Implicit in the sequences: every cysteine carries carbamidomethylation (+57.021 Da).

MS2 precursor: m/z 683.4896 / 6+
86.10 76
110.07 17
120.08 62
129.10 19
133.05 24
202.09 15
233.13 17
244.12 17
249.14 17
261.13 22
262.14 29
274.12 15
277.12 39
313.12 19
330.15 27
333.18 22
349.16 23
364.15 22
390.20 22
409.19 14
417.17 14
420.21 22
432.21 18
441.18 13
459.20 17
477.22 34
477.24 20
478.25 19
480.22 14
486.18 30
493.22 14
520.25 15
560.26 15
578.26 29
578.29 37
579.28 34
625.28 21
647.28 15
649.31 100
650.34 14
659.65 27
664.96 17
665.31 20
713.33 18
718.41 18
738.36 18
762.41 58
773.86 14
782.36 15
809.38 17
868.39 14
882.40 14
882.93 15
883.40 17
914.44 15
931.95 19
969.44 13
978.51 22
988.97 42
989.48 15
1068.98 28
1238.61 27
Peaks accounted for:
mz,ion
262.14,y2
333.18,y3
420.21,y4
477.24,y5
649.31,y7
762.41,y8
1238.61,y12
417.17,b4
477.22,b9++
782.36,b15++
882.40,b17++
931.95,b18++
988.97,b19++
659.65,b19+++
1068.98,b20++
129.10,y1-H2O
560.26,y6-H2O
773.86,b15-NH3++
809.38,b16-NH3++
233.13,int(PY-CO)
261.13,int(PY)
277.12,int(EF)
364.15,int(SEF)
86.10,L/I immonium
110.07,H immonium
120.08,F immonium
Sequences that fit:
1. SNNTSKPSHSVDAHTAEVNCLSFNPYSEFILATGSADK 90%
Theoretical neutral mass: 4094.8916 Da | Error: +0.6 ppm | Matched intensity: 54% | Bonds covered: 14 of 37 | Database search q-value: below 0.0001 | Protein: Histone-binding protein RBBP4 (RBBP4, Q09028) | Residues: 259-296 | Organism: Homo sapiens | Precursor neutral mass: 4094.894 Da

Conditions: The sample analysed here came from Homo sapiens. Shotgun proteome profiling of a human induced pluripotent stem cell line using a long monolithic silica C18 column without prefractionation. Replicate injections were measured to build a protein database; no experimental comparison is designed. Sample details: material: induced pluripotent stem cells; strain: 32R1-P32. The proteins had been digested by trypsin. The peptides were measured on TripleTOF 5600.